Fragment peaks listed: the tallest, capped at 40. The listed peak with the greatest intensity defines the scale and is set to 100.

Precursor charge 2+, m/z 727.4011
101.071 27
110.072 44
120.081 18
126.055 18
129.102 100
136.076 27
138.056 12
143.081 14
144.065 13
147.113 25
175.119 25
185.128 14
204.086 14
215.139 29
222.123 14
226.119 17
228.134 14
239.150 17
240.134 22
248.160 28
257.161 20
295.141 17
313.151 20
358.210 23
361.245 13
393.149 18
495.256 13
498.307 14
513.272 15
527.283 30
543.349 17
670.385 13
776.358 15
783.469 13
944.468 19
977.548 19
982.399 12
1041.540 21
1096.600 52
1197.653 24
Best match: KQTPTDIATHLTK
Confidence: 99%
Other possibilities: nothing close
PTMs: none
Formula: C63H108N18O21
Calculated mass: 1452.7936 Da
Mass error: -4.1 ppm
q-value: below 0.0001
Neutral mass: 1452.788 Da
Residues the ladder does not order: K1-Q2, P4-D6, A8-T9
Ion assignments:
101.071 27 imm(Q)
110.072 44 imm(H)
120.081 18 ?
126.055 18 ?
129.102 100 y1-H2O
136.076 27 ?
138.056 12 ?
143.081 14 ?
144.065 13 ?
147.113 25 y1
175.119 25 ?
185.128 14 ?
204.086 14 ?
215.139 29 ?
222.123 14 ?
226.119 17 ?
228.134 14 ?
239.150 17 b2-H2O
240.134 22 b2-NH3
248.160 28 y2
257.161 20 b2
295.141 17 ?
313.151 20 ?
358.210 23 b3
361.245 13 y3
393.149 18 ?
495.256 13 ?
498.307 14 y4
513.272 15 ?
527.283 30 ?
543.349 17 ?
670.385 13 y6
776.358 15 ?
783.469 13 y7
944.468 19 ?
977.548 19 ?
982.399 12 ?
1041.540 21 ?
1096.600 52 y10
1197.653 24 y11

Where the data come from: This sample is of Drosophila melanogaster origin. The proteins had been digested by trypsin. Precursors were fragmented using HCD; instrument: Q Exactive.